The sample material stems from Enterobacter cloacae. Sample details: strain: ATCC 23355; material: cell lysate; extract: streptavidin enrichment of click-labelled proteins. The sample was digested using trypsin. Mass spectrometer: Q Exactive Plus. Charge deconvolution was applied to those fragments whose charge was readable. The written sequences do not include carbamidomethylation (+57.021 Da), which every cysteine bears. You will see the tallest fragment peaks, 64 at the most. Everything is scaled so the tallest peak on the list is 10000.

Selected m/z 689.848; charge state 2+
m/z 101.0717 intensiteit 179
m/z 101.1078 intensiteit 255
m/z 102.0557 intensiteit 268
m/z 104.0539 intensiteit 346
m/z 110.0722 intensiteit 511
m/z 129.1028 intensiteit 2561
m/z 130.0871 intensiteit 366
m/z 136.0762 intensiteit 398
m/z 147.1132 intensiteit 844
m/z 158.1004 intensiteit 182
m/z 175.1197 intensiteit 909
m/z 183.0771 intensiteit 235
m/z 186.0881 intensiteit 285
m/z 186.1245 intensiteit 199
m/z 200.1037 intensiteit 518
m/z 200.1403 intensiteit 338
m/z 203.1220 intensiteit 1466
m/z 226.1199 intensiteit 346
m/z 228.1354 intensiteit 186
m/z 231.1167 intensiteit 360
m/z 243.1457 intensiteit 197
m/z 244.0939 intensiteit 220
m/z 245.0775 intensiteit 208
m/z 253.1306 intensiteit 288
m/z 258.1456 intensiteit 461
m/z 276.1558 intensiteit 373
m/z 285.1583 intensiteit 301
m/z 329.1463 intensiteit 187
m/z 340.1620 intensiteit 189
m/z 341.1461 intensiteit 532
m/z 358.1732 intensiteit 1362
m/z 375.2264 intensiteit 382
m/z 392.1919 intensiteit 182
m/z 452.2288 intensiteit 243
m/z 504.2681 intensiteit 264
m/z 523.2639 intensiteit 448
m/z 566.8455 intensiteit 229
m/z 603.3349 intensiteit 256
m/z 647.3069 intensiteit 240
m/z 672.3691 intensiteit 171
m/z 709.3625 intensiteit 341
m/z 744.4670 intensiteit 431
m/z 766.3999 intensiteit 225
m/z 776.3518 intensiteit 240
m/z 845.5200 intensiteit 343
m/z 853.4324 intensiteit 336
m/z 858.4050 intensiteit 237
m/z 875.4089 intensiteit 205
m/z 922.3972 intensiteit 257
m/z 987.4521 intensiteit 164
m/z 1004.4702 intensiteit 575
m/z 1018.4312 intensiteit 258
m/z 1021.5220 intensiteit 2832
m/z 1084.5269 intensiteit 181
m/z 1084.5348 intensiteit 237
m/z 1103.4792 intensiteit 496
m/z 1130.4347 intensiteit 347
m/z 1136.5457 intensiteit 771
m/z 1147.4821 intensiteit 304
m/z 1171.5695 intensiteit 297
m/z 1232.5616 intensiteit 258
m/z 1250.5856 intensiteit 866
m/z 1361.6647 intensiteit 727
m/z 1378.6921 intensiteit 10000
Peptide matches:
- KNDPASYVEVEK: 0.99
Mods: none | Formula: C60H95N15O22 | Share of listed intensity explained: 66% | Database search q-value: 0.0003 | Neutral mass: 1377.681 Da | Residues the ladder does not order: P4-A5
Annotated peaks:
147.1132	y1
276.1558	y2
375.2264	y3
504.2681	y4
603.3349	y5
766.3999	y6
853.4324	y7
1021.5220	y9
1136.5457	y10
1250.5856	y11
243.1457	b2
358.1732	b3
776.3518	b7
1004.4702	b9
129.1028	y1-H2O
130.0871	y1-NH3
258.1456	y2-H2O
226.1199	b2-NH3
340.1620	b3-H2O
341.1461	b3-NH3
858.4050	b8-NH3
987.4521	b9-NH3
101.1078	a1
1378.6921	p
647.3069	internal PASYVE
102.0557	imm E
136.0762	imm Y